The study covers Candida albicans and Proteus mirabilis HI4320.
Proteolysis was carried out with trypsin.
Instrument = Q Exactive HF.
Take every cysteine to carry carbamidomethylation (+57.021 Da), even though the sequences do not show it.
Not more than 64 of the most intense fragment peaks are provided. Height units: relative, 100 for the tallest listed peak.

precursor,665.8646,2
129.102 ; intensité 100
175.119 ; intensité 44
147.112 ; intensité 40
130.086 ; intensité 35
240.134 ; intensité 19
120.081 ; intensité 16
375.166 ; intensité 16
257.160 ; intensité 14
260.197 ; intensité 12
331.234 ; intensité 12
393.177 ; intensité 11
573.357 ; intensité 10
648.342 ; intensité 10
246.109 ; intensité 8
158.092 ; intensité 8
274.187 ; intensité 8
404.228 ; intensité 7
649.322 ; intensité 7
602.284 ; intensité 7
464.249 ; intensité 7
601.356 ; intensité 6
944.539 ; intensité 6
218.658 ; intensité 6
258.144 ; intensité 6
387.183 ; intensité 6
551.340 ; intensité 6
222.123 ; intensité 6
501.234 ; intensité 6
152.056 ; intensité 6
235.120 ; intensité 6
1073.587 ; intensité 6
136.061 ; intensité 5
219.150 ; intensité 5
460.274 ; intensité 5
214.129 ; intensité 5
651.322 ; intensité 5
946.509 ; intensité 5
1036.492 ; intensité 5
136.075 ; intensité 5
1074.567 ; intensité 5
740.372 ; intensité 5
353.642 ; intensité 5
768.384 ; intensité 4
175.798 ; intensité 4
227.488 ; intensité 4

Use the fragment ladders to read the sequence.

Neutral precursor mass: 1329.715 Da, from m/z 665.8646 at charge 2+.

y series (read from the C-terminus; start 19.018, water plus a proton):
y1 147.112: +128.094 = K
y2 260.197: +113.085 = L/I
y3 331.234: +71.037 = A
y4 460.274: +129.040 = E
y5 573.357: +113.083 = L/I
y 944.539: +371.182 = residues left unassigned
y 1073.587: +129.048 = E
Mass difference, last y ion to MH+: 257.13 = a gap, perhaps A + W, or E + K, or R + T

In the b series, reading runs from the N-terminus and begins at a proton (1.007):
b2 258.144: +257.137 = a gap, perhaps E + K, or R + T
b3 387.183: +129.039 = E
b4 501.234: +114.051 = N

From b 501.234, y 573.357 and the neutral mass: 257.14 = a gap, perhaps E + K, or R + T

Reading, N- to C-terminus: [257.137 Da]EN[257.14 Da]LEALK (unresolved stretches are given as masses). Leu and Ile weigh the same, so both are written L.

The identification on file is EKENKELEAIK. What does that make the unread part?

257.137 = EK (calculated 257.138)
257.14 = KE (calculated 257.138)
The whole peptide comes to 1329.714 Da, against 1329.715 measured.

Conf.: 0.99
Peaks accounted for: 147.112: y1+, 260.197: y2+, 331.234: y3+, 460.274: y4+, 573.357: y5+, 944.539: y8+, 1073.587: y9+, 258.144: b2+, 387.183: b3+, 501.234: b4+, 129.102: y1-H2O+, 130.086: y1-NH3+, 240.134: b2-H2O+